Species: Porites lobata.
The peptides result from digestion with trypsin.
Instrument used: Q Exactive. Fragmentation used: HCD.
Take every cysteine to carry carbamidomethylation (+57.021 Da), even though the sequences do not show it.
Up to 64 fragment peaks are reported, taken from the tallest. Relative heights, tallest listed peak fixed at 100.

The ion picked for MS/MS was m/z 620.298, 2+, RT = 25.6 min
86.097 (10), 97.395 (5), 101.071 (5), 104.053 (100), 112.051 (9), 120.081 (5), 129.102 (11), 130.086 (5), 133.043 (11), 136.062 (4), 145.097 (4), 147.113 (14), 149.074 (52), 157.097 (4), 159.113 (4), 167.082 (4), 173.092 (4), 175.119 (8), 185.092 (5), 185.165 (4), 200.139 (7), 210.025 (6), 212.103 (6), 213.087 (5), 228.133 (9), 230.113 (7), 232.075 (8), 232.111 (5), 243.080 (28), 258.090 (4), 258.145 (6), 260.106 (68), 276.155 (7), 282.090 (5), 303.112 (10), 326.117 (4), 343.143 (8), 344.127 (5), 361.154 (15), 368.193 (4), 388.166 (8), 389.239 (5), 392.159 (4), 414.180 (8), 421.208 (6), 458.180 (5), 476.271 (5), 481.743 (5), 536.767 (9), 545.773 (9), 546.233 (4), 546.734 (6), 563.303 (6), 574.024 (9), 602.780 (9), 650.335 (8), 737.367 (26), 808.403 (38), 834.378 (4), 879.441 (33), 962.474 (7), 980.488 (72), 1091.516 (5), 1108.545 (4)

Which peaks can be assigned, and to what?
  86.097 imm(L/I)
  101.071 imm(Q)
  104.053 imm(M)
  129.102 y1-18
  130.086 y1-17
  145.097 internal TA-28
  147.113 y1
  173.092 internal TA
  212.103 internal QT-18
  230.113 internal QT
  232.111 a2
  243.080 b2-17
  258.145 y2-18
  260.106 b2
  276.155 y2
  343.143 b3-18
  344.127 b3-17
  361.154 b3
  389.239 y3
  414.180 b4-18
  476.271 y4
  481.743 y10-18^2+
  545.773 y11-18^2+
  563.303 y5
  650.335 y6
  737.367 y7
  808.403 y8
  879.441 y9
  962.474 y10-18
  980.488 y10
  1091.516 y11-17
  1108.545 y11

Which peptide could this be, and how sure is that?
MQTAASSSSLEK (very high, 99%)